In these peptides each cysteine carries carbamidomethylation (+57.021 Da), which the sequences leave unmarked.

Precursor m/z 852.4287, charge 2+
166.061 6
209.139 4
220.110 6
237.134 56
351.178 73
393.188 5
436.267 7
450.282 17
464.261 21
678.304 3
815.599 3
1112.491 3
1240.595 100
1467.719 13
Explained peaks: {"y_10": 1240.595, "b_3": 351.178, "b_2": 237.134, "b_4": 464.261, "y_3": 450.282, "y_12": 1467.719, "a_4": 436.267, "a_2": 209.139}
Plausible peptides:
1) VHNIPQSSEFDFRK (prob. 90%)
Chemical formula: C76H114N22O23 | Monoisotopic mass: 1702.8427 Da | Precursor error: +0.1 ppm | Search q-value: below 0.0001 | Protein: Luciferase-like monooxygenase family protein (NVIE_015060, A0A060HKE5) | Precursor neutral mass: 1702.843 Da

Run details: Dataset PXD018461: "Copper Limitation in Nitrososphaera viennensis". The sample was sourced from Nitrososphaera viennensis EN76. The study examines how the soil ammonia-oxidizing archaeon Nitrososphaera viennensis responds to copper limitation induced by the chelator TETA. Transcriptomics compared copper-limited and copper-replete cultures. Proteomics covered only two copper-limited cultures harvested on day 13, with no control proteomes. The sample: strain: EN76; material: cells; treatment: copper limitation (TETA chelator); time: 13 days; extract: TRIzol protein extract. Protein digestion was performed with trypsin. Source instrument: Q Exactive Plus. Charge deconvolution was applied to those fragments whose charge was readable.